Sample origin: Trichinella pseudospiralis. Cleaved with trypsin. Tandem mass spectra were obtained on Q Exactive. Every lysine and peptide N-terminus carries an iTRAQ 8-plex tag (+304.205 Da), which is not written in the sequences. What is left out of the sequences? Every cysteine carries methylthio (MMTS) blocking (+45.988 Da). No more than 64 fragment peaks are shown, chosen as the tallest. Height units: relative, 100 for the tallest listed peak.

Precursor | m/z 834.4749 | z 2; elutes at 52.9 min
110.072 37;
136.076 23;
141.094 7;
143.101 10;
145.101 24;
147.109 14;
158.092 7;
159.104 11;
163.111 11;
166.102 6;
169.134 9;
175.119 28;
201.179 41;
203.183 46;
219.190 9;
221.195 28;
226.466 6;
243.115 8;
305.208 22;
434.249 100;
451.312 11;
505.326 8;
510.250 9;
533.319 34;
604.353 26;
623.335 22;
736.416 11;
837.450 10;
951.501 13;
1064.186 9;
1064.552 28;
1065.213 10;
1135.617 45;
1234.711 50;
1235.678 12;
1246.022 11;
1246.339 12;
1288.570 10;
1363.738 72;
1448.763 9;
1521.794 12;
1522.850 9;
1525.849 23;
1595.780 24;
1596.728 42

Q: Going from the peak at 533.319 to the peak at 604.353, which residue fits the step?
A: The separation is 71.034, consistent with alanine (A) at residue mass 71.037.

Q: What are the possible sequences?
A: EVALNTIIFMGR - 0.99

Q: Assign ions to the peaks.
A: 434.249: b1, 1234.711: y11, 1135.617: y10, 533.319: b2, 175.119: y1, 604.353: b3, 305.208: intact tag, 623.335: y5, 951.501: y8, 736.416: y6, 837.450: y7, 510.250: y4, 505.326: a2, 158.092: y1-NH3

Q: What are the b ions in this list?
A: b1, b2 and b3.

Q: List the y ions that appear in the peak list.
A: y1, y4, y5, y6, y7, y8, y10 and y11.

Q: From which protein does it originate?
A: Antithrombin-III (SERPINC1, P41361, Bos taurus), residues 447 to 458.

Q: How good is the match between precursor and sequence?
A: Error -1.8 ppm vs. calculated m/z 834.4764.